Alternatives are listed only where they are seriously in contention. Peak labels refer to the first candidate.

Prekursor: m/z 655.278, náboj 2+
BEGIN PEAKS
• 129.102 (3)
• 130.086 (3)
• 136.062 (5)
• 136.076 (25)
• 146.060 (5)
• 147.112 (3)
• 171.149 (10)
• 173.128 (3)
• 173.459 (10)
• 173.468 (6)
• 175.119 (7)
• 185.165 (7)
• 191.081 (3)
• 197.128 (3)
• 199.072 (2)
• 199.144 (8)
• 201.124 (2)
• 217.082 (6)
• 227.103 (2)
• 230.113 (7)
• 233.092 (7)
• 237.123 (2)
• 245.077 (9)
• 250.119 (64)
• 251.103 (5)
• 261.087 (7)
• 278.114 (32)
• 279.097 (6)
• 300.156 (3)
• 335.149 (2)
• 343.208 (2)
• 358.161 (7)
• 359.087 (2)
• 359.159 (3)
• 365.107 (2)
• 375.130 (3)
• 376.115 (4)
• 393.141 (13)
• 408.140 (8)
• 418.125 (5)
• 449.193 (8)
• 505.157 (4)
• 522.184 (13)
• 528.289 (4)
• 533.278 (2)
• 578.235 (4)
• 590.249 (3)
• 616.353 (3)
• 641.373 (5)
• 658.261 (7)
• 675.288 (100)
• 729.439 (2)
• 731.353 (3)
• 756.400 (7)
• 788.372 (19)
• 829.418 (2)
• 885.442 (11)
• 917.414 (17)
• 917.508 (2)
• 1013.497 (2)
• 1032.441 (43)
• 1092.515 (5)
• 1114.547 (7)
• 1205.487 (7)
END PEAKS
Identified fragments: [(175.119, "y(1) +R"), (335.149, "y(2) +C[Carbamidomethyl]"), (449.193, "y(3) +N"), (578.235, "y(4) +E"), (675.288, "y(5) +P"), (788.372, "y(6) +L"), (917.414, "y(7) +E"), (1032.441, "y(8) +D"), (278.114, "b(2) +NY"), (393.141, "b(3) +D"), (522.184, "b(4) +E"), (658.261, "y(5)-NH3"), (261.087, "b(2)-NH3"), (375.130, "b(3)-H2O"), (376.115, "b(3)-NH3"), (505.157, "b(4)-NH3"), (250.119, "a(2)"), (217.082, "internal DE-CO"), (227.103, "internal PE"), (245.077, "internal DE"), (251.103, "internal YD-CO"), (279.097, "internal YD"), (358.161, "internal DEL"), (408.140, "internal YDE"), (136.076, "Y immonium")]
Ranking: {"NYDELPENC[Carbamidomethyl]R": "high"}
Modified residues: carbamidomethylation on C9; Chemical formula: C53H80N16O21S; Calculated mass: 1308.5405 Da; Intensity explained: 71%; Residues whose order the peaks leave open: N1-Y2

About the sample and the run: Proteolysis was carried out with trypsin. Peptides were fragmented with HCD and the spectra were recorded on Orbitrap Fusion.